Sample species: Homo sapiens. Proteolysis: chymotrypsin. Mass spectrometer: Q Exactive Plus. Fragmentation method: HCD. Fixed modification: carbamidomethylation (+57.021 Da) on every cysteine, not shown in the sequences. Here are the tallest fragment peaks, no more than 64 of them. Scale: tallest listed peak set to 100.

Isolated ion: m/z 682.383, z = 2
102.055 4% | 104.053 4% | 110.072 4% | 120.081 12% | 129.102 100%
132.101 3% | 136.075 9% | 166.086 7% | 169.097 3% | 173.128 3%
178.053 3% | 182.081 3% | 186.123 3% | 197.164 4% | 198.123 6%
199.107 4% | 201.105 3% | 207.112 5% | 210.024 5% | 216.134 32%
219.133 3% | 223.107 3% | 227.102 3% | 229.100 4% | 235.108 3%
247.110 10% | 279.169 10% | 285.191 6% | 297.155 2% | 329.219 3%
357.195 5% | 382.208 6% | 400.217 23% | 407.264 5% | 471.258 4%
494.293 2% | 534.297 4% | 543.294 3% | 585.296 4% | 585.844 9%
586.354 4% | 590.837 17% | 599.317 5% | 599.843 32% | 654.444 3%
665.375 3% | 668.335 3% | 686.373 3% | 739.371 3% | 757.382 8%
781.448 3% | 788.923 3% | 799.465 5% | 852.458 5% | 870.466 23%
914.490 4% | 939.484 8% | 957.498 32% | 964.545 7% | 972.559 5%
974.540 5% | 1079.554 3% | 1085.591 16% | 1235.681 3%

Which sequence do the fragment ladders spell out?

The precursor m/z of 682.383 at charge 2+ translates to a neutral mass of 1362.751 Da.

Reading from the C-terminal end, the y series starts at water plus a proton (19.018):
y1 166.086: +147.068 = F
y2 279.169: +113.083 = L/I
y3 407.264: +128.095 = K
y4 494.293: +87.029 = S
y 964.545: +470.252 = a gap, left open
Interval from the last y ion to the full peptide (MH+): 399.21 = a gap, left open

b fragments, read from the N-terminus, starting with one proton (1.007):
b2 186.123: +185.116 = a gap consistent with G + K
b3 285.191: +99.068 = V
b4 400.217: +115.026 = D
b5 471.258: +71.041 = A
b6 599.317: +128.059 = Q
b8 757.382: +158.065 = a gap consistent with A + S, or G + T
b9 870.466: +113.084 = L/I
b10 957.498: +87.032 = S
b11 1085.591: +128.093 = K
Last b ion to whole peptide (MH+, less water): 260.16 = a gap consistent with F + L/I

Reading, N- to C-terminus: <185.116>VDAQ<158.065>LSKLF (unresolved stretches are given as masses). Read L as L or I.

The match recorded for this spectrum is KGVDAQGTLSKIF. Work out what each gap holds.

185.116 Da is KG, whose residues add up to 185.116.
158.065 Da is GT, whose residues add up to 158.069.
Whole peptide: calculated 1362.751 Da, measured 1362.751.

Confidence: firm
Peak labels: b10 957.50, b12^2+ 599.84, internal SK 216.13, b9 870.47, b4 400.22, b12-H2O^2+ 590.84, b11 1085.59, immonium F 120.08, y2 279.17, b10-H2O 939.48, b8 757.38, y9 964.55, y1 166.09, b4-H2O 382.21, b3 285.19, internal SK-H2O 198.12, b9-H2O 852.46, y3 407.26, b6 599.32, b11-H2O^2+ 534.30, b5 471.26, b8-H2O 739.37, internal LSK 329.22, b2 186.12, b2-NH3 169.10, b11^2+ 543.29, y4 494.29